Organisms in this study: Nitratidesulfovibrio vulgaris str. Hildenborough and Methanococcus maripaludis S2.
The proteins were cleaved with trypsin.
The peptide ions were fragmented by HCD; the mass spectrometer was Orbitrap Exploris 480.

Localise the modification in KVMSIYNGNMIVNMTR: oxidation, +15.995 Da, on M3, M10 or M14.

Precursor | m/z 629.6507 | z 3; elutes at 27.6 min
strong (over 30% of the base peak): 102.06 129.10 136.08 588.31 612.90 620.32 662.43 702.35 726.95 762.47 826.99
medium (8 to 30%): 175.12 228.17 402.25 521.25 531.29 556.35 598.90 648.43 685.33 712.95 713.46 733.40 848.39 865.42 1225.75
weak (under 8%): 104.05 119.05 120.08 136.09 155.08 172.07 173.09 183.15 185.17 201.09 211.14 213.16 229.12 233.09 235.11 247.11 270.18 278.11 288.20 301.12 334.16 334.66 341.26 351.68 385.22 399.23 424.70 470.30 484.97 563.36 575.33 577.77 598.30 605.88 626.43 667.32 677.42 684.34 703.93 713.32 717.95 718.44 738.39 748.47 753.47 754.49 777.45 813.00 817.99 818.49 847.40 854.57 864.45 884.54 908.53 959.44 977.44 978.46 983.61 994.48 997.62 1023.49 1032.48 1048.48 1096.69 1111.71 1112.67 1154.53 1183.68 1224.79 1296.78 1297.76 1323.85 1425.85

Localized to M3: KVM[Oxidation]SIYNGNMIVNMTR. Fits M3, not M10: b5 at 575.33, y7 at 864.45 and b9 at 1023.49. Ion(s) y4 at 521.25, y5 at 620.32 and y6 at 733.40: match for M3, no match for M14.

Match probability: 99%
Peak annotations: imm Y = 136.08, y5 = 620.32, b15-NH3++ = 848.39, y6 = 733.40, y4 = 521.25, y1 = 175.12, b2 = 228.17, b9 = 1023.49, y7 = 864.45, imm M = 104.05, b5 = 575.33, b10 = 1154.53, b6 = 738.39, b10++ = 577.77, b2-NH3 = 211.14
Likely also present: VKIEKRPLFLVEAEYNGENLR, charge 4, m/z 630.10; its peaks: y2 = 288.20, b3 = 341.26, y3 = 402.25, b4 = 470.30, y4 = 531.29, y5 = 588.31, y6 = 702.35, y7 = 865.42, b9 = 1111.71, b10 = 1224.79, b11 = 1323.85